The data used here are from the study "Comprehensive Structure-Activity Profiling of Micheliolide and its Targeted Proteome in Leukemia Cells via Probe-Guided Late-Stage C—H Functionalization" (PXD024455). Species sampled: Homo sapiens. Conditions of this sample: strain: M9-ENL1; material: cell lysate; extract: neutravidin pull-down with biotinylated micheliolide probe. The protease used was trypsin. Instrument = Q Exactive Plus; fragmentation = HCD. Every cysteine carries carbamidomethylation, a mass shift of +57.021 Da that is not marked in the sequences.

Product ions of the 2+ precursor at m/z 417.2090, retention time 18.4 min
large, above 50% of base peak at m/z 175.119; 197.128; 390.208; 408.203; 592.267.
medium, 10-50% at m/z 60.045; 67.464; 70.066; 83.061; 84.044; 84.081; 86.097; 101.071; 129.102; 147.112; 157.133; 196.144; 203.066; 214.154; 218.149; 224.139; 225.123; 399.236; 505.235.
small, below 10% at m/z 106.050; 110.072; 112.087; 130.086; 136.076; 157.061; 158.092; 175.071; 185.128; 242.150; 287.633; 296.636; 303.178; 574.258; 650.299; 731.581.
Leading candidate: QLSDSQR (0.99)
Elemental formula: C32H56N12O14 | Explained intensity: 65% | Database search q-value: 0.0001 | From protein: Rho GTPase-activating protein 25 (ARHGAP25, P42331) | Location: 492-498 | Species: Homo sapiens
Identified fragments: 60.05: imm S, 84.04: imm Q-NH3, 86.10: imm L/I, 101.07: a1, 112.09: imm R-NH3, 158.09: y1-NH3, 175.07: internal SD-CO, 175.12: y1, 203.07: internal SD, 214.15: a2, 224.14: b2-H2O, 225.12: b2-NH3, 242.15: b2, 287.63: y5-H2O++, 296.64: y5++, 303.18: y2, 390.21: y3, 408.20: precursor-H2O++, 505.24: y4, 574.26: y5-H2O, 592.27: y5